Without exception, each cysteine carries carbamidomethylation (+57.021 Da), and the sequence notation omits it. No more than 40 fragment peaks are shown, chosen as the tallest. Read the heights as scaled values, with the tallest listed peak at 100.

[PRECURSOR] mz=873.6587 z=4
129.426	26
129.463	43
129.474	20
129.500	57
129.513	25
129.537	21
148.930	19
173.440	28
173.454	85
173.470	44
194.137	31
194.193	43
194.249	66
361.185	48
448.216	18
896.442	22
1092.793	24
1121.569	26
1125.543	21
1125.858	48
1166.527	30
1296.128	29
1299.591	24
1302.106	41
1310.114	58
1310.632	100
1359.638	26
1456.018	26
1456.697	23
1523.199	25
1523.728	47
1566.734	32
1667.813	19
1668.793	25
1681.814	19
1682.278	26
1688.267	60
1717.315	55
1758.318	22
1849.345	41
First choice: TDPSLDLHSLSSIETQPAQEEHREDPDSETK
Probability correct: 0.60
Fragment matches:
361.185 z3
448.216 z4
896.442 c8
1359.638 c24++
1523.199 c27++
1566.734 c28++

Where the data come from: The origin of the sample is Mus musculus. Recorded for this sample: run type: fraction series; strain: C57BL/6; material: cerebellum; extract: synaptosome fraction; treatment: DSSO cross-linking; fraction: SCX fraction 19. Digest: trypsin. Peptides were fragmented with ETD and the spectra were recorded on LTQ Orbitrap Elite.